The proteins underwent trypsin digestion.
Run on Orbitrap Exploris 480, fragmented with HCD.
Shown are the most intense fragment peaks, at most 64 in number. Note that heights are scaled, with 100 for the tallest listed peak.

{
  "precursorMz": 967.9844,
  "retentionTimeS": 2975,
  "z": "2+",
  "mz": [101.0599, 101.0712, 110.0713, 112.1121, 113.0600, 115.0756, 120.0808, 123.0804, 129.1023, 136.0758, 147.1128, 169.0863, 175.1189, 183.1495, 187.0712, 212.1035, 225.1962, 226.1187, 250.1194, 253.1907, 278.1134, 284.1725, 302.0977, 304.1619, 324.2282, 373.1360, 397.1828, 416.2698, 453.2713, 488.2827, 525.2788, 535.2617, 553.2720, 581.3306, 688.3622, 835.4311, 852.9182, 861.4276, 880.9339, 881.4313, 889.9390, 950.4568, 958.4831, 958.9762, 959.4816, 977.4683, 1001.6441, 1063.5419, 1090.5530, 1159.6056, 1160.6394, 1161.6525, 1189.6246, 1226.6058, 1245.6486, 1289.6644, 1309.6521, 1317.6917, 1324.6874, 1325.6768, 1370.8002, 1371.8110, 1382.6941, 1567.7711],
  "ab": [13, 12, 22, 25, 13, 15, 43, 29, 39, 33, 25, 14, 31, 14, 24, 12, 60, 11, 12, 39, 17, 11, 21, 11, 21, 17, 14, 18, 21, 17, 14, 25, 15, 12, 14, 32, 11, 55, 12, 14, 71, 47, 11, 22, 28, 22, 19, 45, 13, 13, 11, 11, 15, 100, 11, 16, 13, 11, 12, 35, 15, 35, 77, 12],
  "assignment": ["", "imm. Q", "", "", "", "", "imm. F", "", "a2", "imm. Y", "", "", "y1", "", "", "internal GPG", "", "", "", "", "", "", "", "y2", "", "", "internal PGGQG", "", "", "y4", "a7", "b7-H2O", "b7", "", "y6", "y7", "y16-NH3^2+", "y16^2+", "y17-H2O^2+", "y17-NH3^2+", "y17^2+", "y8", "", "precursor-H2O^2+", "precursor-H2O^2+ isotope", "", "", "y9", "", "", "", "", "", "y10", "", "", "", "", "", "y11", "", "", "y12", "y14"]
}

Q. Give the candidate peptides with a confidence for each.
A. GVGPGGQGVYLDFAEAIER, very high, 99%

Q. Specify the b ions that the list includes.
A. b7.

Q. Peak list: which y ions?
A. y1, y2, y4, y6, y7, y8, y9, y10, y11, y12, y14, y16 and y17.

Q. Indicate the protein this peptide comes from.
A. succinate dehydrogenase (sdhA, A0A8G1ZKM0, Streptomyces albidoflavus), residues 359 to 377.